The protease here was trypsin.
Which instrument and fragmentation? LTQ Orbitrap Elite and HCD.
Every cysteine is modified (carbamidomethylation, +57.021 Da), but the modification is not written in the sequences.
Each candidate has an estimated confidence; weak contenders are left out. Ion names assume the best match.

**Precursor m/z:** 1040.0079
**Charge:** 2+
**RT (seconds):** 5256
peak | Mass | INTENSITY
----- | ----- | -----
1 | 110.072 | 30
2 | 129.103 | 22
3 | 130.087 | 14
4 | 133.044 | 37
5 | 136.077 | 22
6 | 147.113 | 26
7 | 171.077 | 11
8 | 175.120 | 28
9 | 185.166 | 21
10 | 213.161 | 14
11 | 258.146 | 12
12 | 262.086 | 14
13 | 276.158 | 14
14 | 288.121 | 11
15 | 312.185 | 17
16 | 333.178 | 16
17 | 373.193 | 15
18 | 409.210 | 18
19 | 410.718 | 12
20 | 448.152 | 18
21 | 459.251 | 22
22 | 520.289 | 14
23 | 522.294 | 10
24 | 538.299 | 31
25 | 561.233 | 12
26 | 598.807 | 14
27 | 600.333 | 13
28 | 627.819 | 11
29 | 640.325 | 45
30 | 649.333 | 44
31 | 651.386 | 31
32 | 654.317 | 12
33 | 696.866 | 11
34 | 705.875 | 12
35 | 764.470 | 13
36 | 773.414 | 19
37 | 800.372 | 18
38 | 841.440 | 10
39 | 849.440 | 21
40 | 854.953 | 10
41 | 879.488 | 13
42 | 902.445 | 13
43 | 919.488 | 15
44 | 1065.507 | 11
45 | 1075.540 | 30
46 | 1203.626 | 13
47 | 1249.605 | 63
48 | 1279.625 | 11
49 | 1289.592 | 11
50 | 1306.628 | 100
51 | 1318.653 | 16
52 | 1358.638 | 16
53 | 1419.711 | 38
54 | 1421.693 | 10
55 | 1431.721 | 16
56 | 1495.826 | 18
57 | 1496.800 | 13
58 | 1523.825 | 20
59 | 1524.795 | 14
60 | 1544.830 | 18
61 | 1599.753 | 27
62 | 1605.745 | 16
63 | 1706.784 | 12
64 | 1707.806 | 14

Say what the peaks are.
175.120 → y1
312.185 → y2
459.251 → y3
773.414 → y6
902.445 → y7
1065.507 → y8
1249.605 → y10
1306.628 → y11
1419.711 → y12
213.161 → b2
373.193 → b3
1289.592 → y11-NH3
185.166 → a2
288.121 → internal TGE
448.152 → internal CTGE
110.072 → imm H
133.044 → imm C(cam)
136.077 → imm Y

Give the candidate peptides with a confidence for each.
- VLCTGELGPSYENTVFHR	near certain

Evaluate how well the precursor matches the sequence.
The calculated m/z comes out at 1040.0018, for an error of +5.8 ppm.

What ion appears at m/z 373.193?
It is b3 at m/z 373.193: the first 3 residues (VLC), charge 1+.